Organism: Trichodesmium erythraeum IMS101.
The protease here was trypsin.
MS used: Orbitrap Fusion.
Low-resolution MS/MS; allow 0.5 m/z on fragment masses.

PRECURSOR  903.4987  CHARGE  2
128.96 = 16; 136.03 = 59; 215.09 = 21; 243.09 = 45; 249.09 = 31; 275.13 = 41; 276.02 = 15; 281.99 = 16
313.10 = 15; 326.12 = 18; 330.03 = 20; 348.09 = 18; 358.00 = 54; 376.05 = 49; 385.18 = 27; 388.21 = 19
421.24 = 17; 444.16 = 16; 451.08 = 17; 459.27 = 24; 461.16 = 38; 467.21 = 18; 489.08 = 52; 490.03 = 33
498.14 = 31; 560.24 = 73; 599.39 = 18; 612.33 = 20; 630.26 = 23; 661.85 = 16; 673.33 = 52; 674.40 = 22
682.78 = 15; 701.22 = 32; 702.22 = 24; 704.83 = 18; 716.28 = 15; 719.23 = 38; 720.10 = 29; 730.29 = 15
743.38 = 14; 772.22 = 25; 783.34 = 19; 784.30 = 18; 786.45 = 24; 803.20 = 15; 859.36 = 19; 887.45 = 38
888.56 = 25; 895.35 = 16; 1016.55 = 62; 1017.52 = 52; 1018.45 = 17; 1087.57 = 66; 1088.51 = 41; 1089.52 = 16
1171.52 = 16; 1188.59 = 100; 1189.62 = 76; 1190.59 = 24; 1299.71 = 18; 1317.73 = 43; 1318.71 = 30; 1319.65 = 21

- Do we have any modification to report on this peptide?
  Yes. Modification list: cyclisation to pyroglutamate on the N-terminus.

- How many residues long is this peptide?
  It has 16 residues.

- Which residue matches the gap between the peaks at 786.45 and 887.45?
  The separation is 101.00, consistent with threonine (T) at residue mass 101.05.

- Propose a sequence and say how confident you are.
  (pyro)-QTYLETAETLLTALKK (99%)

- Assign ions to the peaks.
  y_11 (1188.59) | y_11 isotope (1189.62) | y_5 (560.24) | y_10 (1087.57) | y_9 (1016.55) | imm. Y (136.03) | b_3-H2O (358.00) | b_4 (489.08) | y_6 (673.33) | b_3 (376.05) | y_12 (1317.73) | y_2 (275.13) | y_10 isotope (1088.51) | y_8 (887.45) | a_4 (461.16) | b_6 (719.23) | b_6-H2O (701.22) | y_12 isotope (1318.71) | y_8 isotope (888.56) | b_7-H2O (772.22) | y_4 (459.27) | y_7 (786.45) | y_6 isotope (674.40) | y_3 (388.21) | a_3 (348.09) | y_1-H2O (128.96) | y_8++ (444.16) | y_13++ (716.28)